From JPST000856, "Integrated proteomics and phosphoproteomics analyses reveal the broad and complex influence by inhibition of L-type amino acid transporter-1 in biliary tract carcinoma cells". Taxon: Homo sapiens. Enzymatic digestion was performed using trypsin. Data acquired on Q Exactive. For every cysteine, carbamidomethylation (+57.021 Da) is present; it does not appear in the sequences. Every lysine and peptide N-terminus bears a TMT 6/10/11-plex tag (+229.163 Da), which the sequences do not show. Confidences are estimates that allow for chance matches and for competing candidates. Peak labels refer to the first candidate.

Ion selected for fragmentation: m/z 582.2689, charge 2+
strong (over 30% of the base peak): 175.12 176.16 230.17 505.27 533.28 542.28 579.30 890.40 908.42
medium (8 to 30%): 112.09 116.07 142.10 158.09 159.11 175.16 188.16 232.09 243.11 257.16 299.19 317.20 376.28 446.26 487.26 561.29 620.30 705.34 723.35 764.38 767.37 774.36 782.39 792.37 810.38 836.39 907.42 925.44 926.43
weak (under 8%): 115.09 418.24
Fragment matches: 175.12 -> y1 +R; 418.24 -> y4 +GSV; 505.27 -> y5 +S; 620.30 -> y6 +D; 767.37 -> y7 +F; 158.09 -> y1-NH3; 257.16 -> y2-NH3; 487.26 -> y5-H2O; 446.26 -> b2-H3PO4; 561.29 -> b3-H3PO4; 705.34 -> b5-H3PO4; 792.37 -> b6-H3PO4; 533.28 -> precursor-H3PO4²⁺; 232.09 -> internal SGS; 112.09 -> imm R-NH3; 230.17 -> tag ion
Peptide: S(ph)FDSGSVR
Conf.: 99%
Mods: phosphorylation on S1
Chemical formula: C43[13C]4H76N12[15N]O19P
Precursor mass error: +0.8 ppm
Intensity explained: 46%
Taxon: Homo sapiens
Precursor neutral mass: 1162.523 Da
Order taken from the database: G5-V7